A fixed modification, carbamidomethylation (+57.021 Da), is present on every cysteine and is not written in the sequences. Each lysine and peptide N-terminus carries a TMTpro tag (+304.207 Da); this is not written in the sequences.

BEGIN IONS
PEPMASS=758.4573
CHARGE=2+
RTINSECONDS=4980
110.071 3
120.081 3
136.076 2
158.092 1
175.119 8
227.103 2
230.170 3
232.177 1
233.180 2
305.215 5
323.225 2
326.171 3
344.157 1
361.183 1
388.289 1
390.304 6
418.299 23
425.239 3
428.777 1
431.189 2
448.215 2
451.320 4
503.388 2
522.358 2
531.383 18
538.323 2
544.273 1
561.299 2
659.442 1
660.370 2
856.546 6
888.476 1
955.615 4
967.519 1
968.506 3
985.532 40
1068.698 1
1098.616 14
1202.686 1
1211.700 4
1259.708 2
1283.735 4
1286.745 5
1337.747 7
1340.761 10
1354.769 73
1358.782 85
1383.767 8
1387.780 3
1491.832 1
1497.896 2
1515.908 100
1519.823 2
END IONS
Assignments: {"175.119": "y1", "361.183": "y3", "448.215": "y4", "561.299": "y5", "660.370": "y6", "888.476": "y8", "985.532": "y9", "1098.616": "y10", "418.299": "b1", "531.383": "b2", "856.546": "b5", "955.615": "b6", "1068.698": "b7", "158.092": "y1-17", "344.157": "y3-17", "431.189": "y4-17", "544.273": "y5-17", "967.519": "y9-18", "968.506": "y9-17", "390.304": "a1", "503.388": "a2", "1515.908": "parent", "326.171": "internal-PEV", "425.239": "internal-PEVV", "538.323": "internal-PEVVL", "305.215": "cleaved tag"}
Candidates:
1. LIPEVVLSGER: almost certain, 99%
Calculated mass: 1514.8993 Da
Precursor mass error: +0.5 ppm
Cleavages seen: 8 of 10
Protein: Integrin alpha-7 (Itga7, Q63258)
Observed mass: 1514.900 Da
Stretches of unproven order: E4-V5, G9-E10

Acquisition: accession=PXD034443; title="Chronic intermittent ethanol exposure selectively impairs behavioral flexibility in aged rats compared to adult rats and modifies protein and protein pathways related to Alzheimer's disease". Sample organism: Rattus norvegicus. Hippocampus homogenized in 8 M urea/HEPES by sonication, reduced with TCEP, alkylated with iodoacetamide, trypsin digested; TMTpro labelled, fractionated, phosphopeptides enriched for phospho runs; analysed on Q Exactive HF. The sample: material: hippocampus; time: aged (70 weeks old at start); tmt mix: ethanol gavage and water gavage rats; fraction: 7. The proteins were cleaved with trypsin. Measurements were performed with Q Exactive HF as the instrument.